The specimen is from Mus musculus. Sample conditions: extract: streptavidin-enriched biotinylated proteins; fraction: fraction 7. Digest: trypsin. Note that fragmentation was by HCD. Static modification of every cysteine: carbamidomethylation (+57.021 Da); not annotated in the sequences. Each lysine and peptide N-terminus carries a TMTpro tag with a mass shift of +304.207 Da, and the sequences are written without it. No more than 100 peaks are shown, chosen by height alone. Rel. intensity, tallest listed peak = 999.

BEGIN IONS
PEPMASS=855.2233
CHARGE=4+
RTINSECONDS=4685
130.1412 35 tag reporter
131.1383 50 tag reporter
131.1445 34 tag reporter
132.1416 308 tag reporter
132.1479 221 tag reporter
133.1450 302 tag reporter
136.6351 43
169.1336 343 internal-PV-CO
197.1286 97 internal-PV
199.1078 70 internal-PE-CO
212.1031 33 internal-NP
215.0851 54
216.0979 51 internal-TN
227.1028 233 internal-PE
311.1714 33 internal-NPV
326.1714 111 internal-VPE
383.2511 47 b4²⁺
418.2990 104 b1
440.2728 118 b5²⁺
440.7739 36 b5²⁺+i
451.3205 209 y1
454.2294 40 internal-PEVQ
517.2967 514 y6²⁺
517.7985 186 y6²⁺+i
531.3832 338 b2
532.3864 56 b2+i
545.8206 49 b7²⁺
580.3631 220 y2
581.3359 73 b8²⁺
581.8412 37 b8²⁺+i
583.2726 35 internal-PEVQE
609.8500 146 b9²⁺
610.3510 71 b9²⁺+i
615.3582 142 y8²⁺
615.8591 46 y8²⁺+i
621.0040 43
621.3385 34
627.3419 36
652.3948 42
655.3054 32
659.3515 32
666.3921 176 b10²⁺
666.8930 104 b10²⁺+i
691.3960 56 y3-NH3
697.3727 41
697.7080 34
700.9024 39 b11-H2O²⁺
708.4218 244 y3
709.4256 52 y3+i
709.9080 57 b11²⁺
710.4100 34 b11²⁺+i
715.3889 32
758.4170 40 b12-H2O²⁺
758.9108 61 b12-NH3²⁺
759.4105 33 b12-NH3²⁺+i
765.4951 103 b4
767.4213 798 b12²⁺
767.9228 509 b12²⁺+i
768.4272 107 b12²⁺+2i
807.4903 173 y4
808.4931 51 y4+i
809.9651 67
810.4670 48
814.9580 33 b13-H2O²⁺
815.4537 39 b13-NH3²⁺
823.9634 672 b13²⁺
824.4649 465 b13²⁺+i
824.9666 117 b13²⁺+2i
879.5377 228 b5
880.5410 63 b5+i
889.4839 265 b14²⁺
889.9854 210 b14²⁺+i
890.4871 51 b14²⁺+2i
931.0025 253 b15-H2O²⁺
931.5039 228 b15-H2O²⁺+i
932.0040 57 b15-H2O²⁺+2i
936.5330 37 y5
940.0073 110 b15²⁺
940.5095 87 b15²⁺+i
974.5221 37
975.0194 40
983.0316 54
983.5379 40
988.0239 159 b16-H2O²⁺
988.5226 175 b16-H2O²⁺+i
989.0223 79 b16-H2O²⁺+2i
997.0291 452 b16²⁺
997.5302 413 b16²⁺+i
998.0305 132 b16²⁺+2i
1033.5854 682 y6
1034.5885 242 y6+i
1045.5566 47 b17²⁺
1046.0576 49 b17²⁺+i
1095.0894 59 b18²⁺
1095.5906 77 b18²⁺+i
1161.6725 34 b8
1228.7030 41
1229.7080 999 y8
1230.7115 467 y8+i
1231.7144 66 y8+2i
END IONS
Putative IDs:
1. LIPHNPNAGLSDLMTNPVPVPEVQEK (0.99)
Modified residues: only the fixed ones | Precursor error: +0.5 ppm | Protein: Ryanodine receptor 2 (Ryr2, E9Q401) | Position in protein: 4392-4417